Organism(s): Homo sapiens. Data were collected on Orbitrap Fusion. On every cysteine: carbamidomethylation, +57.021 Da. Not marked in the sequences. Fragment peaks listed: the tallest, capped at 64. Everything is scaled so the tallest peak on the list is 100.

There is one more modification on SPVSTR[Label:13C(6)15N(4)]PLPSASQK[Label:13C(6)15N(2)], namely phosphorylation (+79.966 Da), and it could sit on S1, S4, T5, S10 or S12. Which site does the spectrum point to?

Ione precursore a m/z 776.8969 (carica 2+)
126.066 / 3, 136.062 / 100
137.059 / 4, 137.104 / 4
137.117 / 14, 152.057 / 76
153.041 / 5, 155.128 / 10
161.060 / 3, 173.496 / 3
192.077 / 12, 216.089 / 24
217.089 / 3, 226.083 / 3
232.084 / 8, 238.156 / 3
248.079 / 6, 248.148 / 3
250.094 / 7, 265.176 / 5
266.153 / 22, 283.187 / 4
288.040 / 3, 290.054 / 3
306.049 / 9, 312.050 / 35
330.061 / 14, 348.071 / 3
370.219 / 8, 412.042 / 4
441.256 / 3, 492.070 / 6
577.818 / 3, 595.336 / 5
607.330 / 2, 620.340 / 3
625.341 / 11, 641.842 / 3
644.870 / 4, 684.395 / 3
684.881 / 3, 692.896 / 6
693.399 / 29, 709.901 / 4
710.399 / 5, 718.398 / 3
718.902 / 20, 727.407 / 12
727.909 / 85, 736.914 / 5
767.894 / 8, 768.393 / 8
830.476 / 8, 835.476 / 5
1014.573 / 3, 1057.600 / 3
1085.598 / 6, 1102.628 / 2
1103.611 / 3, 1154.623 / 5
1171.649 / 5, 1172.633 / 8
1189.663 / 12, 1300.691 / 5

S1 fits y11^2 at 595.336, y13^2 at 693.399 and y11 at 1189.663; the alternative, S4, fails to. Evidence: y11^2 at 595.336, y13^2 at 693.399 and y11 at 1189.663. Fits S1. Does not fit T5. A fit to y6 at 625.341, y13^2 at 693.399 and y11 at 1189.663 is obtained with S1 and not with S10. Position of the modification: S1. Written out: S[Phospho]PVSTR[Label:13C(6)15N(4)]PLPSASQK[Label:13C(6)15N(2)].

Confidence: 99%
Annotation:
  155.128 y1
  283.187 y2
  370.219 y3
  441.256 y4
  625.341 y6
  835.476 y8
  1102.628 y10
  1189.663 y11
  595.336 y11^2
  644.870 y12^2
  693.399 y13^2
  137.117 y1-H2O
  265.176 y2-H2O
  607.330 y6-H2O
  1171.649 y11-H2O
  684.395 y13-H2O^2
  684.881 y13-NH3^2
  266.153 b3-H3PO4
  620.340 b6-H3PO4
  830.476 b8-H3PO4
  1014.573 b10-H3PO4
  1085.598 b11-H3PO4
  1172.633 b12-H3PO4
  1300.691 b13-H3PO4
  727.909 parent-H3PO4^2
  767.894 parent-H2O^2
  768.393 parent-NH3^2